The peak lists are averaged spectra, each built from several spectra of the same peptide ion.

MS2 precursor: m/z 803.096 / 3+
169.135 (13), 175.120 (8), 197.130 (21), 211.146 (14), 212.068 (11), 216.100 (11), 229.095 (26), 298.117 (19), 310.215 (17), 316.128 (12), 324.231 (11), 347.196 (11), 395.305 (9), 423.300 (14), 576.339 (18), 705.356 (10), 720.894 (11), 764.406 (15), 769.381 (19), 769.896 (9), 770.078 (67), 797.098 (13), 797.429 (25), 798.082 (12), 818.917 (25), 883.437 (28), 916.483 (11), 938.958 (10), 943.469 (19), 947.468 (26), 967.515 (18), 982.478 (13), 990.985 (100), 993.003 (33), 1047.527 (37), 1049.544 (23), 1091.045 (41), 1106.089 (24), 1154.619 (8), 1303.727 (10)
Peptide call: VPLIVGRNPNNEHYLDTKAEK - fairly confident
Calculated monoisotopic mass: 2406.2656 Da
Bond coverage: 9 of 20
Protein: GTP cyclohydrolase-2 (ribA, P0A7I7)
Protein's organism: Escherichia coli
Fragment matches: a2 (169.14) | b2 (197.13) | b3 (310.22) | int PLI (324.23) | y3 (347.20) | a4 (395.31) | b4 (423.30) | y5 (576.34) | b13++ (720.89) | y20+++ (770.08) | precursor-H2O+++ (797.10) | precursor-NH3+++ (797.43) | b16++ (916.48) | y16++ (943.47) | y8 (967.52) | y17++ (993.00) | y18++ (1049.54) | y19++ (1106.09) | y20++ (1154.62) | b12 (1303.73)

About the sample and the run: The sample was taken from Escherichia coli. MS/MS fragmentation: HCD.